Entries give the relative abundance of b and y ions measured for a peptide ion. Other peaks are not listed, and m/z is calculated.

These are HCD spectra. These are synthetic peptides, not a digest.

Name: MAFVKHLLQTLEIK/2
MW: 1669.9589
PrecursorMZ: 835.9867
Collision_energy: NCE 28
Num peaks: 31
147.113 15 y1
203.085 17 b2
260.197 41 y2
350.153 72 b3
389.239 15 y3
449.222 40 b4
502.324 8 y4
547.832 10 y9(2+)
577.317 9 b5
585.329 8 b10(2+)
603.371 19 y5
611.880 23 y10(2+)
641.871 12 b11(2+)
661.414 17 y11(2+)
706.392 64 b12(2+)
714.376 7 b6
731.430 18 y6
734.948 34 y12(2+)
762.934 36 b13(2+)
770.466 7 y13(2+)
827.460 77 b7
844.514 30 y7
940.544 16 b8
957.598 30 y8
1068.602 15 b9
1094.657 100 y9
1169.650 6 b10
1222.752 39 y10
1282.734 7 b11
1321.820 6 y11
1411.777 29 b12

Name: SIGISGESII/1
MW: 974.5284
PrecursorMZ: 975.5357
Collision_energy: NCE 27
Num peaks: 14
201.123 39 b2
245.186 12 y2
258.145 100 b3
332.218 9 y3
371.229 59 b4
458.261 41 b5
515.282 14 b6
518.282 7 y5
605.314 41 y6
644.325 100 b7
718.398 9 y7
731.357 85 b8
775.420 29 y8
844.441 49 b9

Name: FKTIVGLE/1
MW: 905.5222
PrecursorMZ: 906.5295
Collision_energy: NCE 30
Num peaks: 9
148.060 10 y1
276.171 100 b2
318.166 10 y3
377.218 72 b3
417.234 35 y4
490.302 82 b4
589.371 92 b5
646.392 41 b6
759.476 93 b7

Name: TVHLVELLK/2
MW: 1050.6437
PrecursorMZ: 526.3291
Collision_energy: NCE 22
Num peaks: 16
147.113 4 y1
201.123 7 b2
260.197 2 y2
338.182 12 b3
373.281 2 y3
426.271 100 y7(2+)
451.266 5 b4
475.805 4 y8(2+)
502.324 2 y4
550.335 2 b5
601.392 8 y5
679.377 2 b6
714.476 14 y6
792.461 3 b7
851.535 17 y7
905.545 4 b8

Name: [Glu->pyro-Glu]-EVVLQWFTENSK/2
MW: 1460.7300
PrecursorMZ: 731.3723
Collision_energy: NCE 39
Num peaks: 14
147.113 19 y1
211.108 7 b2
234.145 49 y2
310.176 97 b3
348.188 84 y3
423.260 39 b4
477.230 42 y4
551.319 5 b5
578.278 100 y5
725.346 77 y6
737.398 12 b6
911.426 60 y7
1039.484 8 y8
1152.568 4 y9

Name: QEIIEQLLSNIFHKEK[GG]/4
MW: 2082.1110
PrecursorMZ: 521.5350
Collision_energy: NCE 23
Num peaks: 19
258.108 4 b2
261.156 2 y1
371.193 16 b3
410.559 10 y9(3+)
448.254 6 y10(3+)
484.277 14 b4
490.940 4 y11(3+)
515.277 3 y7(2+)
533.954 3 y12(3+)
558.793 63 y8(2+)
609.344 2 y14(3+)
613.319 11 b5
615.336 100 y9(2+)
671.878 46 y10(2+)
735.907 7 y11(2+)
741.378 30 b6
800.428 2 y12(2+)
802.421 3 y5
854.462 10 b7

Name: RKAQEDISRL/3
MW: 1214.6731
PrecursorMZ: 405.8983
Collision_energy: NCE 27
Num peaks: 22
132.102 3 y1
178.624 3 b3(2+)
242.653 4 b4(2+)
244.663 4 y4(2+)
285.203 6 b2
288.203 4 y2
307.174 10 b5(2+)
356.240 9 b3
364.688 60 b6(2+)
375.235 100 y3
421.230 3 b7(2+)
464.746 1 b8(2+)
484.299 21 b4
488.319 80 y4
530.293 3 y9(2+)
542.797 1 b9(2+)
603.346 89 y5
613.342 13 b5
728.369 17 b6
732.389 47 y6
860.447 4 y7
931.484 3 y8

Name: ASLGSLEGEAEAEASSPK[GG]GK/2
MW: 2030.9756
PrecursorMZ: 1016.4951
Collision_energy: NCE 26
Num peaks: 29
147.113 6 y1
204.134 11 y2
416.214 12 b5
446.272 5 y3
529.298 8 b6
543.325 80 y4
630.357 36 y5
658.341 27 b7
717.389 39 y6
788.426 54 y7
808.892 13 y15(2+)
844.405 26 b9
852.408 12 y16(2+)
880.919 30 y17(2+)
915.442 16 b10
917.469 40 y8
937.461 45 y18(2+)
980.977 12 y19(2+)
988.506 61 y9
1044.484 18 b11
1115.521 13 b12
1117.548 41 y10
1188.585 81 y11
1244.564 12 b13
1317.628 19 y12
1374.650 100 y13
1402.633 8 b15
1503.692 48 y14
1616.776 16 y15

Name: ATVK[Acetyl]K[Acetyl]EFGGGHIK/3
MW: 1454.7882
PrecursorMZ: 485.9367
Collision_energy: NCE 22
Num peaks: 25
147.113 7 y1
173.092 20 b2
260.197 2 y2
284.664 12 y6(2+)
306.689 6 b5(2+)
358.198 22 y7(2+)
371.211 13 b6(2+)
422.719 2 y8(2+)
442.266 6 b4
444.745 8 b7(2+)
454.277 1 y4
473.256 2 b8(2+)
507.772 18 y9(2+)
511.299 17 y5
568.320 68 y6
592.825 51 y10(2+)
598.807 5 b11(2+)
612.372 7 b5
642.359 100 y11(2+)
655.349 2 b12(2+)
692.883 20 y12(2+)
715.389 28 y7
741.414 26 b6
844.431 7 y8
1014.537 5 y9

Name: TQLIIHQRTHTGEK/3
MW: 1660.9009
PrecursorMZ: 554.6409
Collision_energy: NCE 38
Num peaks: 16
147.113 39 y1
230.114 100 b2
333.177 20 y3
343.198 21 b3
434.225 30 y4
478.749 10 y8(2+)
547.279 79 y9(2+)
571.283 5 y5
603.821 66 y10(2+)
660.363 48 y11(2+)
672.331 8 y6
716.905 80 y12(2+)
828.432 22 y7
956.491 29 y8
1093.550 37 y9
1206.634 15 y10

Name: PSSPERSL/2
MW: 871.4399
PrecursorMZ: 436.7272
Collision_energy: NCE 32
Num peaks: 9
185.092 15 b2
219.134 1 y2
272.124 3 b3
301.169 11 y5(2+)
375.235 7 y3
504.278 5 y4
601.330 47 y5
688.362 56 y6
775.394 100 y7

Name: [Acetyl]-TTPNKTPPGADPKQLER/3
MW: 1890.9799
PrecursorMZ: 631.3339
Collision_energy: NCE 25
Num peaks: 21
175.119 3 y1
337.203 2 y5(2+)
385.730 100 y6(2+)
417.246 2 y3
443.243 2 y7(2+)
478.762 1 y8(2+)
545.304 8 y4
555.799 2 y10(2+)
604.325 17 y11(2+)
654.849 8 y12(2+)
673.399 2 y5
685.352 11 b6
718.896 2 y13(2+)
770.452 7 y6
775.918 2 y14(2+)
824.444 13 y15(2+)
859.441 1 b16(2+)
885.479 1 y7
1110.590 2 y10
1122.543 24 b11
1207.643 2 y11

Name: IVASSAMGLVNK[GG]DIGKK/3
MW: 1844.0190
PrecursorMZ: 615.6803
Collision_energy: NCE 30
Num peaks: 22
147.113 16 y1
213.160 38 b2
275.208 3 y2
284.197 6 b3
332.229 10 y3
445.313 11 y4
508.298 2 y8(2+)
560.340 4 y5
564.840 3 y9(2+)
593.351 9 y10(2+)
658.871 13 y11(2+)
694.390 11 y12(2+)
737.906 15 y13(2+)
781.422 25 y14(2+)
802.478 4 y6
816.941 100 y15(2+)
866.475 21 y16(2+)
916.521 15 y7
1015.589 16 y8
1128.674 5 y9
1185.695 22 y10
1316.735 5 y11